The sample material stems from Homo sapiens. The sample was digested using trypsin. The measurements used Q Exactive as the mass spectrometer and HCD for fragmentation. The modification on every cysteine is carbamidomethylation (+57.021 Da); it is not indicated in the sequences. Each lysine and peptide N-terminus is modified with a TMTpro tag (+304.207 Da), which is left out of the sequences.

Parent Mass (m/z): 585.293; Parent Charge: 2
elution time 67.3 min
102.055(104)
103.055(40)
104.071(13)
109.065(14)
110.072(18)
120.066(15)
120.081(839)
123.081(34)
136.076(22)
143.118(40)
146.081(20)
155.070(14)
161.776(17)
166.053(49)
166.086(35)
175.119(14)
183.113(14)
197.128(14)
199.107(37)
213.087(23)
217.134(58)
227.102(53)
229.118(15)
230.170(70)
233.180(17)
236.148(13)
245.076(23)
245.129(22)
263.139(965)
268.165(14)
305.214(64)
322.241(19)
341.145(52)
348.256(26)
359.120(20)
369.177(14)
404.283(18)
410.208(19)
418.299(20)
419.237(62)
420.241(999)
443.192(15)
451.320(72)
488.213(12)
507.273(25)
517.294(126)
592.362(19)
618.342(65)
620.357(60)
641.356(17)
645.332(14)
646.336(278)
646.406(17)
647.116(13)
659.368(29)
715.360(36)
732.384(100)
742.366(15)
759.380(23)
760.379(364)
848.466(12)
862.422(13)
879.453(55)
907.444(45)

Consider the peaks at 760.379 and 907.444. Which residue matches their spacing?
With a residue mass of 147.068, phenylalanine (F) matches the gap of 147.065.

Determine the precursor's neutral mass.
That works out to 1168.571 Da: (m/z − 1.00728) × 2.

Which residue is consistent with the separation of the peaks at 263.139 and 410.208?
A gap of 147.069 fits phenylalanine (F), residue mass 147.068.

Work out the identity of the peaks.
y1 166.086; y2 263.139; y3 410.208; b1 420.241; b2 517.294; b3 646.336; b4 760.379; b5 907.444; y2-H2O 245.129; b4-H2O 742.366; a3 618.342; a4 732.384; a5 879.453; internal PE-CO 199.107; internal PE 227.102; internal PEN 341.145; internal PENF 488.213; Imm-E 102.055; Imm-F 120.081; intact tag 305.214

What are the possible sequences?
DPENFPF
Assignment confidence: 95%

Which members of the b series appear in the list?
b1, b2, b3, b4 and b5.

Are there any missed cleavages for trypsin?
Count: 0.

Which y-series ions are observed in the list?
y1, y2 and y3.